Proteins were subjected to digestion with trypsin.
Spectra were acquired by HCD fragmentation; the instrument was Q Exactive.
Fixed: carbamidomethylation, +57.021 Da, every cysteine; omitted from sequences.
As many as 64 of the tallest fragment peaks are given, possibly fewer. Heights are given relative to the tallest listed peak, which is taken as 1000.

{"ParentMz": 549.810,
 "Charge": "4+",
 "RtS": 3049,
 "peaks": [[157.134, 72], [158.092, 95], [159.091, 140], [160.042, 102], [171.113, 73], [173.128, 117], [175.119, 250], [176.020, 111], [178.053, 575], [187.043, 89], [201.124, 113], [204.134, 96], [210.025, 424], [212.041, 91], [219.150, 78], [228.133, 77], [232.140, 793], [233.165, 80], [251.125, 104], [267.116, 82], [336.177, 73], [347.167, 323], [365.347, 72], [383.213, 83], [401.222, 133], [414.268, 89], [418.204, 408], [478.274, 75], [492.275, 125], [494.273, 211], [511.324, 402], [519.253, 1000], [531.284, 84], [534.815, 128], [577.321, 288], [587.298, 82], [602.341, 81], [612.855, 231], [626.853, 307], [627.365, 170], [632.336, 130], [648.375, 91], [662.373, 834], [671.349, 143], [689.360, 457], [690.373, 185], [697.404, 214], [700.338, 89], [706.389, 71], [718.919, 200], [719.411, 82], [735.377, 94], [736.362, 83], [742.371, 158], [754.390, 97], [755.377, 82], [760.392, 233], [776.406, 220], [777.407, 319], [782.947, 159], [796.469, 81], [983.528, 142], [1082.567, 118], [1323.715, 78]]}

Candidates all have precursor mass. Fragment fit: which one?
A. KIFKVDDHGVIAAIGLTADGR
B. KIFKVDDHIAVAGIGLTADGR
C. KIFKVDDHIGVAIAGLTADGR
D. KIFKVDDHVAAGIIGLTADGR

C.

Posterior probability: 99%
Assigned peaks:
158.092  y1-NH3
171.113  int IG
175.119  y1
228.133  int GVA
232.140  y2
251.125  y5-H2O²⁺
336.177  y7-H2O²⁺
347.167  y3
418.204  y4
519.253  y5
577.321  b10²⁺
626.853  b11²⁺
632.336  y6
662.373  b12²⁺
671.349  y7-H2O
689.360  y7
718.919  b13²⁺
760.392  y8
782.947  b15²⁺
983.528  b8